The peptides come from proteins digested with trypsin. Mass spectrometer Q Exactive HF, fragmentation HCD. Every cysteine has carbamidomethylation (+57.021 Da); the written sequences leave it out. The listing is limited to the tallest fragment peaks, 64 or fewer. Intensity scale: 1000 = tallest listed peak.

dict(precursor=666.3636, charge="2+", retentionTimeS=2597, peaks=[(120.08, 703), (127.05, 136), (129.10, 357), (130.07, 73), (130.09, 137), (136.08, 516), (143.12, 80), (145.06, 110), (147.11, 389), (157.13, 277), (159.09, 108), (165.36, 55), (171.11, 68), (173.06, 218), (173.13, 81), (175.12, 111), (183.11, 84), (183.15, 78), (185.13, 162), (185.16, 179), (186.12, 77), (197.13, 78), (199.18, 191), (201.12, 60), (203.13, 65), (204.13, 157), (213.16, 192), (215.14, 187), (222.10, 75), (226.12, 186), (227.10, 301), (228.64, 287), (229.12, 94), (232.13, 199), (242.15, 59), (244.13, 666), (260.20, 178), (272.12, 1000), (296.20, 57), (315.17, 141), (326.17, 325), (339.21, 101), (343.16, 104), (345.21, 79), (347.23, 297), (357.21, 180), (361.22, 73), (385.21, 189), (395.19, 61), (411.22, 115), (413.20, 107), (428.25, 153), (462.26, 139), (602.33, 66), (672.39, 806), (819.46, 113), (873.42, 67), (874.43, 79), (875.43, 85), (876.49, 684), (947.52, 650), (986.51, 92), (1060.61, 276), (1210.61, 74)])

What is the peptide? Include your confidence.
  N[+0.9840]GVLAGFPLDSLK: very high

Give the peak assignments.
* 272.12 = b3+
* 672.39 = y6+
* 120.08 = immonium F
* 876.49 = y8+
* 244.13 = a3+
* 947.52 = y9+
* 147.11 = y1+
* 129.10 = y1-H2O+
* 326.17 = int(PLD)
* 347.23 = y3+
* 157.13 = int(LA-CO)
* 1060.61 = y10+
* 173.06 = b2+
* 213.16 = int(VL)
* 385.21 = b4+
* 357.21 = a4+
* 185.16 = int(VL-CO)
* 260.20 = y2+
* 185.13 = int(LA)
* 462.26 = y4+
* 130.09 = y1-NH3+
* 819.46 = y7+
* 145.06 = a2+
* 413.20 = int(PLDS)
* 229.12 = int(LD)
* 183.11 = int(SL-H2O)
* 173.13 = int(SL-CO)
* 201.12 = int(SL)
* 242.15 = int(LAG)